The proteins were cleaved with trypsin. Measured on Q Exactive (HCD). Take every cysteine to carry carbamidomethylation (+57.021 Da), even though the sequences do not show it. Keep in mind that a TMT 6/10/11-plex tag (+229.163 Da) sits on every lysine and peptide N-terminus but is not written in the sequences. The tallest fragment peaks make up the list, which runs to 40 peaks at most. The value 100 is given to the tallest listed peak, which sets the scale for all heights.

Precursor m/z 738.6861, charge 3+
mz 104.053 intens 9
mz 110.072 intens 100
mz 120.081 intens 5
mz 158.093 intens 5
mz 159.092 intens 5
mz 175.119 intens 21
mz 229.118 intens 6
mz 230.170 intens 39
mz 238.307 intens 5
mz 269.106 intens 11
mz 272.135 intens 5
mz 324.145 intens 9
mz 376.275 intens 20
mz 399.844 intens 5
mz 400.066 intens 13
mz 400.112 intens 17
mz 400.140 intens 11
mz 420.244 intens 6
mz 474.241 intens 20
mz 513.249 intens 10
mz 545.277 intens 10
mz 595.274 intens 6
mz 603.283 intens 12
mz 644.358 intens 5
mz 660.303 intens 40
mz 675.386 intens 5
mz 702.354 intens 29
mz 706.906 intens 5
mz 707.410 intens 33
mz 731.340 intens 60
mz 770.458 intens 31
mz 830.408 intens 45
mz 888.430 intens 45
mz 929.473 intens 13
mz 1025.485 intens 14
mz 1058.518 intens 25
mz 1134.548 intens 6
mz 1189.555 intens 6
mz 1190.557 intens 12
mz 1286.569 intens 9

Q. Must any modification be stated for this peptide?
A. No modification to report.

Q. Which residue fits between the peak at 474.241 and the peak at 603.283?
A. The spacing of 129.042 matches glutamate (E), whose residue mass is 129.043.

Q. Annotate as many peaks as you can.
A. [(175.12, "y1 +R"), (474.24, "y4 +GQN"), (603.28, "y5 +E"), (702.35, "y6 +V"), (888.43, "y7 +W"), (1025.49, "y8 +H"), (513.25, "y8^2"), (545.28, "b3 +EAD"), (660.30, "b4 +D"), (731.34, "b5 +A"), (830.41, "b6 +V"), (929.47, "b7 +V"), (1058.52, "b8 +E"), (1189.56, "b9 +M"), (158.09, "y1-17"), (272.14, "y2-17"), (229.12, "int(VE)"), (269.11, "int(MH)"), (324.15, "int(HW)"), (104.05, "imm. M"), (110.07, "imm. H"), (159.09, "imm. W"), (230.17, "whole tag")]

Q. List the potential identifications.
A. EADDAVVEMHWVEGQNR
Posterior probability: 99%

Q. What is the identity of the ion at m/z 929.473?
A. The signal at m/z 929.473 corresponds to b7, namely the first 7 residues (EADDAVV), charge 1+.

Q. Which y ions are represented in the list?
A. y1, y4, y5, y6, y7 and y8.